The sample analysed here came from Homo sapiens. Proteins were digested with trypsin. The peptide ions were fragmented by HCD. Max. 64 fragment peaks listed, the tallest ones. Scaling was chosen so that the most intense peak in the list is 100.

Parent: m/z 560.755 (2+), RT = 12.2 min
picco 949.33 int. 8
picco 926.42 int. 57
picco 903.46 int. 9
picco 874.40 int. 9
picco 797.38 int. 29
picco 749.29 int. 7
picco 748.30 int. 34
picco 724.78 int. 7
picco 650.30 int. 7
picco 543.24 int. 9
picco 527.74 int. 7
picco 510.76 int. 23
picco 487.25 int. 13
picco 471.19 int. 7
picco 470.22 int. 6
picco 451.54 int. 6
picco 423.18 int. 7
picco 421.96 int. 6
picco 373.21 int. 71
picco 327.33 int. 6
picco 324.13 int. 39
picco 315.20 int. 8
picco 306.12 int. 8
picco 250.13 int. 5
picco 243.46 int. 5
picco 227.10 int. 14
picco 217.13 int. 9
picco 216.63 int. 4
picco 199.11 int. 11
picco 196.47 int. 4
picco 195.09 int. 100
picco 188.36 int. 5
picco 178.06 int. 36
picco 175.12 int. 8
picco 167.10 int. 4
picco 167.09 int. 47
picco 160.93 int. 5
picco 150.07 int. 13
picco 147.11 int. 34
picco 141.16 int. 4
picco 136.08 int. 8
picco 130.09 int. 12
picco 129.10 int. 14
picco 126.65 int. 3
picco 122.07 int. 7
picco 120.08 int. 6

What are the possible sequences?
GHEFYNPQ[Deamidated]K, 0.99

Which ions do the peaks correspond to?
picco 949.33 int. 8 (unassigned)
picco 926.42 int. 57 (y7)
picco 903.46 int. 9 (unassigned)
picco 874.40 int. 9 (unassigned)
picco 797.38 int. 29 (y6)
picco 749.29 int. 7 (unassigned)
picco 748.30 int. 34 (b6)
picco 724.78 int. 7 (unassigned)
picco 650.30 int. 7 (y5)
picco 543.24 int. 9 (unassigned)
picco 527.74 int. 7 (unassigned)
picco 510.76 int. 23 (unassigned)
picco 487.25 int. 13 (y4)
picco 471.19 int. 7 (b4)
picco 470.22 int. 6 (y4-NH3)
picco 451.54 int. 6 (unassigned)
picco 423.18 int. 7 (b7(2+))
picco 421.96 int. 6 (unassigned)
picco 373.21 int. 71 (y3)
picco 327.33 int. 6 (unassigned)
picco 324.13 int. 39 (b3)
picco 315.20 int. 8 (unassigned)
picco 306.12 int. 8 (b3-H2O)
picco 250.13 int. 5 (unassigned)
picco 243.46 int. 5 (unassigned)
picco 227.10 int. 14 (PQ[Deamidated] internal)
picco 217.13 int. 9 (unassigned)
picco 216.63 int. 4 (unassigned)
picco 199.11 int. 11 (PQ[Deamidated]-CO internal)
picco 196.47 int. 4 (unassigned)
picco 195.09 int. 100 (b2)
picco 188.36 int. 5 (unassigned)
picco 178.06 int. 36 (unassigned)
picco 175.12 int. 8 (unassigned)
picco 167.10 int. 4 (unassigned)
picco 167.09 int. 47 (a2)
picco 160.93 int. 5 (unassigned)
picco 150.07 int. 13 (unassigned)
picco 147.11 int. 34 (y1)
picco 141.16 int. 4 (unassigned)
picco 136.08 int. 8 (Imm-Y)
picco 130.09 int. 12 (y1-NH3)
picco 129.10 int. 14 (y1-H2O)
picco 126.65 int. 3 (unassigned)
picco 122.07 int. 7 (unassigned)
picco 120.08 int. 6 (Imm-F)

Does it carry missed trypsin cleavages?
Zero missed sites.

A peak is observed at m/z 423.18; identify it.
The peak at m/z 423.18 is assigned to b7(2+), which represents the first 7 residues (GHEFYNP), charge 2+.